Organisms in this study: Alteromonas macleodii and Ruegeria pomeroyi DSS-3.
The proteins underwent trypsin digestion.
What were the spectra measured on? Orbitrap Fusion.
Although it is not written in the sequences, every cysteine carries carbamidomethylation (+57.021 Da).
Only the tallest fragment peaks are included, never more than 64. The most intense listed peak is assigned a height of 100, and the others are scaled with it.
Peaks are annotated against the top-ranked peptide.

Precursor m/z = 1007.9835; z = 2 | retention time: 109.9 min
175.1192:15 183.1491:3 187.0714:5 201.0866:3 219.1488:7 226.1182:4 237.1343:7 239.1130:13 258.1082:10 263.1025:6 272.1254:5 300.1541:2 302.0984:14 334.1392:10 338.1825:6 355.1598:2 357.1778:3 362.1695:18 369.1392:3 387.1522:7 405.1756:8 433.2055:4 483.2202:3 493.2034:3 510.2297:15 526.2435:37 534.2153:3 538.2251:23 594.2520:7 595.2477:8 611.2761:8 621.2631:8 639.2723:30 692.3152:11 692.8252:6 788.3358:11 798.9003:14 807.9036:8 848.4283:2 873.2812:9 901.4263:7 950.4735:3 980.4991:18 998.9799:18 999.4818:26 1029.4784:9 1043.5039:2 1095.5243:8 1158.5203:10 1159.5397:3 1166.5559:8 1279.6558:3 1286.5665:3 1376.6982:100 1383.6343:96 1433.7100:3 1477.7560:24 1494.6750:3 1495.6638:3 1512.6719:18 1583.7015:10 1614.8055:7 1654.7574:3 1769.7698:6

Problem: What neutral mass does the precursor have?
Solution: The value is 2013.952 Da, the product of (m/z − 1.00728) and 2.

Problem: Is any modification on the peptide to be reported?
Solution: The answer is no.

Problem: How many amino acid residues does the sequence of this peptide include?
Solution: Residues: 18.

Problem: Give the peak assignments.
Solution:
175.1192 → y1
187.0714 → GE internal
237.1343 → VH internal
239.1130 → HT internal
300.1541 → LAD internal
302.0984 → b3
338.1825 → VHT internal
510.2297 → a5
538.2251 → b5
611.2761 → a6
621.2631 → b6-18
639.2723 → b6
798.9003 → y14-18^2
807.9036 → y14^2
848.4283 → y15-18^2
950.4735 → y17^2
980.4991 → y8
998.9799 → parent-18^2
999.4818 → parent-17^2
1095.5243 → y9
1166.5559 → y10
1279.6558 → y11
1376.6982 → y12
1477.7560 → y13
1614.8055 → y14

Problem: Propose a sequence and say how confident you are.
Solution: DGEVHTPLADCFLNGITR, probability 99%

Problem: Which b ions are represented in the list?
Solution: b3, b5 and b6.

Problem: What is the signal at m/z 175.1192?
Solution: At m/z 175.1192 the ion is y1, which denotes the last residue (R), charge 1+.

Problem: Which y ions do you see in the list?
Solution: y1, y8, y9, y10, y11, y12, y13, y14 and y17.

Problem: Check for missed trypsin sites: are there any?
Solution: None were missed.